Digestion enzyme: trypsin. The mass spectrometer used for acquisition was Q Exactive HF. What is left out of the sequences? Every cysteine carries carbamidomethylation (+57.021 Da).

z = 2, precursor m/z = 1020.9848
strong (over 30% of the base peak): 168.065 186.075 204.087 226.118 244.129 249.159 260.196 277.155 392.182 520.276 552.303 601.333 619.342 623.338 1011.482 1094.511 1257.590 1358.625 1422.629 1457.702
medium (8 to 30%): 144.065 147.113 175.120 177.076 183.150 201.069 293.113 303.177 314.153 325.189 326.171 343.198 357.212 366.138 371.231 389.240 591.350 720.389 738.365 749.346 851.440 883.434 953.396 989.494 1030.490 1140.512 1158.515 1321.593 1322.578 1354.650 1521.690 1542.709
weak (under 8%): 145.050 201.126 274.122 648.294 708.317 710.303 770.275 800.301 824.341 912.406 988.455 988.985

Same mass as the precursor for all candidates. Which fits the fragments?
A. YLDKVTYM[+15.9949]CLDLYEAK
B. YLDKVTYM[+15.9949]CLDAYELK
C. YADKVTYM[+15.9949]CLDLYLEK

The answer is B.

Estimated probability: 99%
Peaks accounted for:
* 147.113 = y1
* 260.196 = y2
* 389.240 = y3
* 552.303 = y4
* 623.338 = y5
* 738.365 = y6
* 851.440 = y7
* 1011.482 = y8
* 1158.515 = y9
* 1321.593 = y10
* 1422.629 = y11
* 1521.690 = y12
* 277.155 = b2
* 392.182 = b3
* 520.276 = b4
* 619.342 = b5
* 720.389 = b6
* 1030.490 = b8
* 371.231 = y3-H2O
* 1094.511 = y9-CH4SO
* 1140.512 = y9-H2O
* 1358.625 = y11-CH4SO
* 1457.702 = y12-CH4SO
* 601.333 = b5-H2O
* 249.159 = a2
* 591.350 = a5
* 988.985 = parent-CH4SO(2+)
* 244.129 = internal DK
* 274.122 = internal CL
* 293.113 = internal YE
* 343.198 = internal DKV
* 357.212 = internal LDK
* 989.494 = parent-CH4SO(2+) M+1